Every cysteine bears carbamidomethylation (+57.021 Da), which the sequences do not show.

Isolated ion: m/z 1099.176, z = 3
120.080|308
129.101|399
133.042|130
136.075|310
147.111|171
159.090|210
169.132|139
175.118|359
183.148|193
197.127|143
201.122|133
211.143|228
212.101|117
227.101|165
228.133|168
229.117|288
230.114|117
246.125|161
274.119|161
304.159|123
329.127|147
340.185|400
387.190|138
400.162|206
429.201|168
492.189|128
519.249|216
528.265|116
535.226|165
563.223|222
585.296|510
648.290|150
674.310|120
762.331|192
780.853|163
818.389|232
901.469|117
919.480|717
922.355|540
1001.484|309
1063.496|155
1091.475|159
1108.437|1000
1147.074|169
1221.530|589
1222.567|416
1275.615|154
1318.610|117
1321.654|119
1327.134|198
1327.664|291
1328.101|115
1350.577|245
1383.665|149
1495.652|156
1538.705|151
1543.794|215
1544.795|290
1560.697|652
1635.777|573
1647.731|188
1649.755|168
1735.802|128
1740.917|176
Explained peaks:
175.118,y1
304.159,y2
519.249,y4
648.290,y5
762.331,y6
922.355,y7
1108.437,y8
1221.530,y9
1560.697,y12
780.853,y12^2
1647.731,y13
230.114,b3
919.480,b9
1735.802,b17
212.101,b3-H2O
674.310,b7-H2O
901.469,b9-H2O
169.132,VP-CO internal
183.148,PL-CO internal
197.127,VP internal
201.122,LS internal
211.143,PL internal
229.117,DL internal
340.185,PLE internal
120.080,imm. F
133.042,imm. C(cam)
159.090,imm. W
Suggested sequence: GATFDLSKVPVEESGMSPLEIWCNESQER
P(correct): 90%
PTMs: only the fixed ones; Calculated monoisotopic mass: 3294.5173 Da; Cleavages seen: 12 of 28; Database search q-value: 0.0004; Neutral mass: 3294.506 Da

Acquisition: The sample: organism: human gut metagenome; material: feces (ex vivo cultured gut microbiota). For digestion, trypsin was used. Instrument = Orbitrap Exploris 480; fragmentation = HCD.